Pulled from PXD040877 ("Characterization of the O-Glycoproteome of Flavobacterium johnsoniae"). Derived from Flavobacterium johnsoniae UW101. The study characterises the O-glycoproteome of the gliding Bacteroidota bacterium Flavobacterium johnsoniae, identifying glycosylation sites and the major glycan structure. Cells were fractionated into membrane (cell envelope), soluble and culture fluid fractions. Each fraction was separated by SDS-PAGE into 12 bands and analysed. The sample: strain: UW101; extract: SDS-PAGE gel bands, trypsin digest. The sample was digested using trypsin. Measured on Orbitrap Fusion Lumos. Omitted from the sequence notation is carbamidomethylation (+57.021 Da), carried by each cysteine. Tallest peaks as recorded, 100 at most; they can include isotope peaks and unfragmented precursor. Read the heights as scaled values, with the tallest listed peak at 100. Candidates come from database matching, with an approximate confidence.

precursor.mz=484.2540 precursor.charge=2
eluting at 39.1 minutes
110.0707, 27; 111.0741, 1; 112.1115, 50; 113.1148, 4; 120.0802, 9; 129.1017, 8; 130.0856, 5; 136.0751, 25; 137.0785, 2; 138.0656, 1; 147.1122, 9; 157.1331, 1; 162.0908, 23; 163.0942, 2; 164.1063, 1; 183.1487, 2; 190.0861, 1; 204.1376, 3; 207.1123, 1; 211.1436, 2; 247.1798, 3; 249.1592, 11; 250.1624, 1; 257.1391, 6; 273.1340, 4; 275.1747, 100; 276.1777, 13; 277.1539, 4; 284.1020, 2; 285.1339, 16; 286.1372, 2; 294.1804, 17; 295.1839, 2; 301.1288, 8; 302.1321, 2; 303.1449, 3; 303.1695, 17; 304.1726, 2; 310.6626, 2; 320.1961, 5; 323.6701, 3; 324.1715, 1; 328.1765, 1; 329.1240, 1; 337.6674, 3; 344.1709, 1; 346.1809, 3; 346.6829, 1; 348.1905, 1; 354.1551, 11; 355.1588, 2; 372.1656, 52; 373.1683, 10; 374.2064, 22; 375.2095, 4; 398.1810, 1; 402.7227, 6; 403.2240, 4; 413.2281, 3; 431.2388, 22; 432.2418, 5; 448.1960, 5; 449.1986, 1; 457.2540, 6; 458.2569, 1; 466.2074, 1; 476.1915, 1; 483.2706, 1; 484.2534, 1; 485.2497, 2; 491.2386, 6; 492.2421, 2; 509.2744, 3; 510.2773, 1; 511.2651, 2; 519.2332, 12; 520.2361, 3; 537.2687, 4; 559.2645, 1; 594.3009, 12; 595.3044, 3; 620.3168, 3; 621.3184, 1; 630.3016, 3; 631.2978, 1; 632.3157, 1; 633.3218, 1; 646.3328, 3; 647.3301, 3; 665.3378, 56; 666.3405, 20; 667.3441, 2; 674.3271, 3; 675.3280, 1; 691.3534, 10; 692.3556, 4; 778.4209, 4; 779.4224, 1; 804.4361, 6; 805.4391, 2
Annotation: no ion series assigned
Candidate sequences: no peptide assigned
Observed mass: 966.493 Da